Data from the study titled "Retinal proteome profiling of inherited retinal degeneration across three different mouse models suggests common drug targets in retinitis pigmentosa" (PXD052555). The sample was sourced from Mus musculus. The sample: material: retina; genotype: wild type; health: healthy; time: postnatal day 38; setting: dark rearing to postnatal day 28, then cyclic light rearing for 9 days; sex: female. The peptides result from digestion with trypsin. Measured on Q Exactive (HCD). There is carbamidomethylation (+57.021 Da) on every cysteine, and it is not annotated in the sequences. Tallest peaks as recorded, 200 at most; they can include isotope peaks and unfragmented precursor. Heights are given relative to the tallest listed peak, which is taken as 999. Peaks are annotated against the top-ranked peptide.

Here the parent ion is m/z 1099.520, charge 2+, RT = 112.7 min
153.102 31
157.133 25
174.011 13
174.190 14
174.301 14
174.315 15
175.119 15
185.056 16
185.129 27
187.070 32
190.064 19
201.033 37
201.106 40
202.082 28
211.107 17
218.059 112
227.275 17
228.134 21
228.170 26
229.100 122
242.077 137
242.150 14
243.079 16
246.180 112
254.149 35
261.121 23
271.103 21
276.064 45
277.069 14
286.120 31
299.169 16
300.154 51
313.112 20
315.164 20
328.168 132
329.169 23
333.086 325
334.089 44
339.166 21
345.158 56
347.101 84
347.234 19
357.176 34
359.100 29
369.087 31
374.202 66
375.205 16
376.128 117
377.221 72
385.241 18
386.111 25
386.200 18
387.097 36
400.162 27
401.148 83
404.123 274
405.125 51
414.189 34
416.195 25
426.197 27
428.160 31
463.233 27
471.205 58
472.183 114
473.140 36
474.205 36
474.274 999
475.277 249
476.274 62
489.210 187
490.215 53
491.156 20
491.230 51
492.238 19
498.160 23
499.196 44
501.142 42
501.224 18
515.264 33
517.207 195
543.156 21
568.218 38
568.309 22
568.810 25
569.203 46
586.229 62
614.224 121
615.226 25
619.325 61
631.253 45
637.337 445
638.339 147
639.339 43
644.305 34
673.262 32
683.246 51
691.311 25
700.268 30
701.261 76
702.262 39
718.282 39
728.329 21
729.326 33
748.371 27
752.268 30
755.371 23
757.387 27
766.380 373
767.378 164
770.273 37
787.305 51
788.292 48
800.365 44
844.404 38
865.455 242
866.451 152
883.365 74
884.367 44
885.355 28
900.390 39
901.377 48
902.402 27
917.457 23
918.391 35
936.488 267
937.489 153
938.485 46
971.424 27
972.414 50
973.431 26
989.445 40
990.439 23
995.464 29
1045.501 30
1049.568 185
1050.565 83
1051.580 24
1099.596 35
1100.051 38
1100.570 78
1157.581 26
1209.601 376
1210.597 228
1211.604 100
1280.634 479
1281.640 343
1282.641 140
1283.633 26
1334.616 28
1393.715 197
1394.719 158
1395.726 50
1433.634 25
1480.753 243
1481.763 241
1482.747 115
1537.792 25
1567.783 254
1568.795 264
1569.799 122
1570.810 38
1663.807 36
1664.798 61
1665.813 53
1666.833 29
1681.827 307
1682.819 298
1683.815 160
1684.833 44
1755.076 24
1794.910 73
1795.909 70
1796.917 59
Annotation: 246.180 (y2 +VK), 377.221 (y3 +M), 474.274 (y4 +P), 637.337 (y5 +Y), 766.380 (y6 +E), 865.455 (y7 +V), 936.488 (y8 +A), 1049.568 (y9 +L), 1209.601 (y10 +C), 1280.634 (y11 +A), 1393.715 (y12 +L), 1480.753 (y13 +S), 1567.783 (y14 +S), 1681.827 (y15 +N), 1794.910 (y16 +L), 218.059 (b2 +GC), 333.086 (b3 +D), 404.123 (b4 +A), 517.207 (b5 +L), 631.253 (b6 +N), 718.282 (b7 +S), 918.391 (b9 +SL), 228.170 (y2-18), 748.371 (y6-18), 1663.807 (y15-18), 1664.798 (y15-17), 386.111 (b4-18), 499.196 (b5-18), 614.224 (b6-17), 700.268 (b7-18), 701.261 (b7-17), 787.305 (b8-18), 788.292 (b8-17), 900.390 (b9-18), 901.377 (b9-17), 971.424 (b10-18), 972.414 (b10-17), 190.064 (a2), 376.128 (a4), 489.210 (a5), 157.133 (internal AL-28), 185.129 (internal AL), 187.070 (internal DA), 201.106 (internal PM-28), 202.082 (internal NS), 228.134 (internal LN), 229.100 (internal PM), 261.121 (internal YP), 276.064 (internal CD), 299.169 (internal ALN), 300.154 (internal DAL), 315.164 (internal LNS), 328.168 (internal PMV), 345.158 (internal LAC), 347.101 (internal CDA), 386.200 (internal ALNS), 416.195 (internal ACLA), 491.230 (internal YPMV), 277.069 (internal CD M+1), 329.169 (internal PMV M+1), 334.089 (b3 M+1), 405.125 (b4 M+1), 475.277 (y4 M+1), 490.215 (a5 M+1), 492.238 (internal YPMV M+1), 615.226 (b6-17 M+1), 638.339 (y5 M+1), 639.339 (y5 M+2), 702.262 (b7-17 M+1), 767.378 (y6 M+1), 937.489 (y8 M+1), 938.485 (y8 M+2), 1050.565 (y9 M+1), 1210.597 (y10 M+1), 1211.604 (y10 M+2), 1281.640 (y11 M+1), 1282.641 (y11 M+2), 1283.633 (y11 M+3), 1394.719 (y12 M+1), 1395.726 (y12 M+2), 1481.763 (y13 M+1), 1568.795 (y14 M+1), 1569.799 (y14 M+2), 1570.810 (y14 M+3), 1665.813 (y15-17 M+1), 1682.819 (y15 M+1), 1683.815 (y15 M+2), 1795.909 (y16 M+1), 1796.917 (y16 M+2)
Plausible peptides:
1) GCDALNSSLACLAVEYPMVK | high
Molecular formula: C93H152N24O31S3
Calculated monoisotopic mass: 2197.0217 Da
Matched intensity: 78%
Bonds covered: 17 of 19
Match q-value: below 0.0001
Source protein: Phosducin (Pdc, Q9QW08)
Position in protein: 145-164
Species: Mus musculus
Observed mass: 2197.025 Da